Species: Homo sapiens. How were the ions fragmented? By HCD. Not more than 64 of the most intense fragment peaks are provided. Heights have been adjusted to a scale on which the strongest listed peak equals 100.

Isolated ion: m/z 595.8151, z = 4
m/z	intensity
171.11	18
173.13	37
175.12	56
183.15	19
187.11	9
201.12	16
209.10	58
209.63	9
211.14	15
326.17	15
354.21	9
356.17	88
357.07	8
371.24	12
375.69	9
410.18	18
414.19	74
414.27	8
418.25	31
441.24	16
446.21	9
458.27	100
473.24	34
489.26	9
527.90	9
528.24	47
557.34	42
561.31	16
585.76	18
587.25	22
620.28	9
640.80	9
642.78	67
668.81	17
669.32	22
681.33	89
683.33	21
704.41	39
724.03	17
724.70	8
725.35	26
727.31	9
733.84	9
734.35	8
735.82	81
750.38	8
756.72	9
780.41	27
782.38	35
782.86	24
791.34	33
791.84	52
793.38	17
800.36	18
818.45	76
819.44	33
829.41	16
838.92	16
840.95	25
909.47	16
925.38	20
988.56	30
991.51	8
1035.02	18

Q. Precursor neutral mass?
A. The value is 2379.231 Da, the product of (m/z − 1.00728) and 4.

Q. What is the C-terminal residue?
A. It is arginine (R).

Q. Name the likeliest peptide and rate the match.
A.
- LPTSWDWRNVHGINFVSPVR	near certain

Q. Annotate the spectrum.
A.
  458.27 y4
  818.45 y7
  175.12 y1
  557.34 y5
  704.41 y6
  988.56 y9
  725.35 b12²⁺
  840.95 y14²⁺
  587.25 internal-PTSWD
  183.15 a2
  1035.02 y17²⁺
  724.03 y18³⁺
  441.24 y4-NH3
  838.92 b14²⁺
  211.14 b2
  371.24 y3
  354.21 y3-NH3
  991.51 y16²⁺